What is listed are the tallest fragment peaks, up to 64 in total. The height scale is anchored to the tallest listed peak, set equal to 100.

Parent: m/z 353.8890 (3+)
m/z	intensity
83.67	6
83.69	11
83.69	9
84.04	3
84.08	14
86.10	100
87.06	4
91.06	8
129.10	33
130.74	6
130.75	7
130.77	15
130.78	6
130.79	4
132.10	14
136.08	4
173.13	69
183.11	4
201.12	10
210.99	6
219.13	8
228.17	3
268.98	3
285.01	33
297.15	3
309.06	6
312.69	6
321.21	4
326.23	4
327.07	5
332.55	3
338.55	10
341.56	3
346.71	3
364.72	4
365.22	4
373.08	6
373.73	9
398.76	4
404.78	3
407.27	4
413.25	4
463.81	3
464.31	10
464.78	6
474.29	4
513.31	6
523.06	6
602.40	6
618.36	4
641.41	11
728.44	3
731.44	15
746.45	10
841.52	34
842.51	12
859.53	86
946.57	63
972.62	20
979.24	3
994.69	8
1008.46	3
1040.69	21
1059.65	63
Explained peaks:
* 84.04 = immonium E-H2O
* 84.08 = immonium K-NH3
* 86.10 = immonium L/I
* 132.10 = y1
* 173.13 = a2
* 183.11 = b2-H2O
* 201.12 = b2
* 219.13 = y2
* 228.17 = int(VK)
* 464.78 = b8 2+
* 513.31 = int(KERV)
* 602.40 = y5
* 731.44 = y6
* 841.52 = b7
* 842.51 = y7-NH3
* 859.53 = y7
* 972.62 = y8
* 1059.65 = prec
Best match: SLKERVKSL, 99%
Calculated monoisotopic mass: 1058.6448 Da
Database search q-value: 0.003
Observed mass: 1058.645 Da
Order taken from the database: R5-K7

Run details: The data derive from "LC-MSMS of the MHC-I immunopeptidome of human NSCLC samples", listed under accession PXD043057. Sample: Homo sapiens. Sample conditions: material: lung tumor tissue; clinical group: non-small cell lung carcinoma; extract: MHC class I immunoprecipitation (W6/32), eluted peptides. The peptides were analyzed without enzymatic digestion. Instrument for these spectra: orbitrap.